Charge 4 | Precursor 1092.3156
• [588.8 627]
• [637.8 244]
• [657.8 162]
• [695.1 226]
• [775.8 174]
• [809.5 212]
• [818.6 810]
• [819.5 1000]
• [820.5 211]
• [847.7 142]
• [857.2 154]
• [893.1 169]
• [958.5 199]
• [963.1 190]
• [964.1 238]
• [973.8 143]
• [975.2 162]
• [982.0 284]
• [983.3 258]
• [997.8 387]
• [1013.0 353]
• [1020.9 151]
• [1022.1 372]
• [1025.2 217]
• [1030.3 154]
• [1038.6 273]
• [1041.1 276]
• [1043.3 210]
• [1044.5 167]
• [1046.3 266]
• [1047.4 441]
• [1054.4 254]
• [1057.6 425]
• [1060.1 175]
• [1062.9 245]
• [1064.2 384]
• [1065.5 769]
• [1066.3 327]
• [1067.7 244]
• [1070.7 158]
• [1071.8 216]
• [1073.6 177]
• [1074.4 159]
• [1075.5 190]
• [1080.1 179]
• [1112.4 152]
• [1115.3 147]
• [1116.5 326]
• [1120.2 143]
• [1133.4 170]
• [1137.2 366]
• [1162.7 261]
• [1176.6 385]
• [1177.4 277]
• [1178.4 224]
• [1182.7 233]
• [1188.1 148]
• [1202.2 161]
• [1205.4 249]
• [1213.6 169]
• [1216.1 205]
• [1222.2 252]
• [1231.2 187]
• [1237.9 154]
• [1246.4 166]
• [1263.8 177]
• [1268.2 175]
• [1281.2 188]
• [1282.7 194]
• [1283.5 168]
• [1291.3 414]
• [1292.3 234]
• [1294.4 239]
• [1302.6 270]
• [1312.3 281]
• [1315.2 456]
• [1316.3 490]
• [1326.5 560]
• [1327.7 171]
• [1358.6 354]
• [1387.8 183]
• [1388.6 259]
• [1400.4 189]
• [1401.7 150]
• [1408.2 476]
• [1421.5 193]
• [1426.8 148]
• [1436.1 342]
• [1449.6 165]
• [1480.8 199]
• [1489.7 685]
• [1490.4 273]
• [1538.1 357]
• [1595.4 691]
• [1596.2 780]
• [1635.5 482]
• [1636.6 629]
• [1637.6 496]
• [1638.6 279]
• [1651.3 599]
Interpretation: HQQQSMLLVPMDSPGITVIRPLSVFGLEDPPGGFAEVQFK at M+1
Estimated confidence: 75%
Next best: HQQQSMLLVPMDSPGITVIRPLSVFGLEDPPGGFAEVQ(+0.98)FK, probability 5%
The 1 Da shift has two readings: isotope or deamidation.
Precursor neutral mass: 4365.233 Da (M+1 peak)
Labelled peaks, assuming the first:
588.8	y11++
1038.6	b19++
1047.4	b9-H2O
1065.5	b9
1066.3	b9 isotope
1067.7	y20++
1116.5	b20++
1176.6	y11
1177.4	y11 isotope
1202.2	y22++
1291.3	y12
1292.3	y12 isotope
1315.2	b24++ or b37+++
1358.6	y25++
1436.1	y27++
1538.1	b28++
1595.4	b29++
1651.3	y31++

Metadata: Proteins were subjected to digestion with trypsin. The fragmentation method was CID. Fragments were measured at unit resolution, so match them within 0.5 m/z.